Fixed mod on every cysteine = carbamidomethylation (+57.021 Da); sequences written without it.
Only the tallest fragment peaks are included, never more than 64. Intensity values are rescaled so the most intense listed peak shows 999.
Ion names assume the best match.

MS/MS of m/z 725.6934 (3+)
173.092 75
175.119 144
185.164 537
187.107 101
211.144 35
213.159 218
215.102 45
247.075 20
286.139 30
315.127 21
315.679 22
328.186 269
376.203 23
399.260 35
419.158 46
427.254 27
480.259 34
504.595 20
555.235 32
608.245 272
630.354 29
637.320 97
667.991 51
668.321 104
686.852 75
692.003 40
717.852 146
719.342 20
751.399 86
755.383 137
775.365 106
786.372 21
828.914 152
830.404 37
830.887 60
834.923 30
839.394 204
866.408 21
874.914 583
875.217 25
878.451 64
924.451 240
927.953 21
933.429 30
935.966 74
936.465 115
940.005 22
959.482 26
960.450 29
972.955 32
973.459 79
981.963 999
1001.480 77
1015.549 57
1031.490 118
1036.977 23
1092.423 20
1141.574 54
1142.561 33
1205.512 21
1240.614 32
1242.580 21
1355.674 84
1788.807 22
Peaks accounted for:
175.119	y1 +R
608.245	y5
555.235	y9^2+
668.321	y11^2+ +II
717.852	y12^2+ +V
775.365	y13^2+ +D
839.394	y14^2+ +Q
874.914	y15^2+ +A
924.451	y16^2+ +V
981.963	y17^2+ +D
1031.490	y18^2+ +V
213.159	b2 +LV
328.186	b3 +D
427.254	b4 +V
1205.512	y10-NH3
830.887	y14-NH3^2+
866.408	y15-NH3^2+
972.955	y17-H2O^2+
185.164	a2
399.260	a4
187.107	VD-CO internal
215.102	VD internal
286.139	DVA internal
315.127	AQD internal
Leading candidate: LVDVAQDVIIRETDCGTDR (confidence 99%)
Theoretical neutral mass: 2174.0637 Da; Explained intensity: 69%; Cleavages seen: 11 of 18; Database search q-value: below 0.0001; Organism: Bacillus atrophaeus; Order not fixed by the main ion series: R11-D14, C15-D18

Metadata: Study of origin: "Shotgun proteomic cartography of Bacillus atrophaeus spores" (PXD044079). The sample analysed here came from Bacillus atrophaeus ATCC 9372. Sample details: strain: ATCC 9372; material: spores; extract: SDS-PAGE single band, trypsin digest. Proteins were proteolysed with trypsin. Tandem mass spectra were obtained on Q Exactive HF.